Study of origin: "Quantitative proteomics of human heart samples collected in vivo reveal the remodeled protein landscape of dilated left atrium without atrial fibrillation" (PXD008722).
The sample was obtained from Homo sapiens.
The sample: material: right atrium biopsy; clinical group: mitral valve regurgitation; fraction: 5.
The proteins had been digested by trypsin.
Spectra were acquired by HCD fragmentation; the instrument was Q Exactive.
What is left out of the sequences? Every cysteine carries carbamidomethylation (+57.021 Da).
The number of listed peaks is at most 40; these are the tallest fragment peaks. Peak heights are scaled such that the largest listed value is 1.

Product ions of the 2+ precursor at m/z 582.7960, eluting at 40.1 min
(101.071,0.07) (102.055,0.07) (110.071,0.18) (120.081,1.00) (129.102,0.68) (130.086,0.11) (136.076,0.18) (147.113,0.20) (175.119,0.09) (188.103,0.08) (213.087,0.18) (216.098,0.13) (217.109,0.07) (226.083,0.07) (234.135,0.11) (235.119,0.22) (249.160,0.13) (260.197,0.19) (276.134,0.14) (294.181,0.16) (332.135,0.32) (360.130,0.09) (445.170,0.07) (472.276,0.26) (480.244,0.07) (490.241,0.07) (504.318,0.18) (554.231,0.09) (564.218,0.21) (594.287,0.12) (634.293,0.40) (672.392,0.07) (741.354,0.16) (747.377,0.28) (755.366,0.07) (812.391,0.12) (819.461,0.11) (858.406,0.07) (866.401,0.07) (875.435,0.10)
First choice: AAFQLGSPW[Dioxidation]R [fairly high]
Elemental formula: C53H77N15O15; Calculated monoisotopic mass: 1163.5724 Da; Precursor mass error: +4.4 ppm; Intensity explained: 31%; Backbone bonds with an ion: 5 of 9; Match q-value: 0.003; From protein: Aldehyde dehydrogenase, mitochondrial (ALDH2, P05091); Location: 85-94; Precursor neutral mass: 1163.577 Da
Assigned peaks:
  120.081 F immonium
  634.293 y5
  747.377 y6
  875.435 y7
  175.119 y1
  101.071 Q immonium
  858.406 y7-NH3
  490.241 y3
  755.366 b8-NH3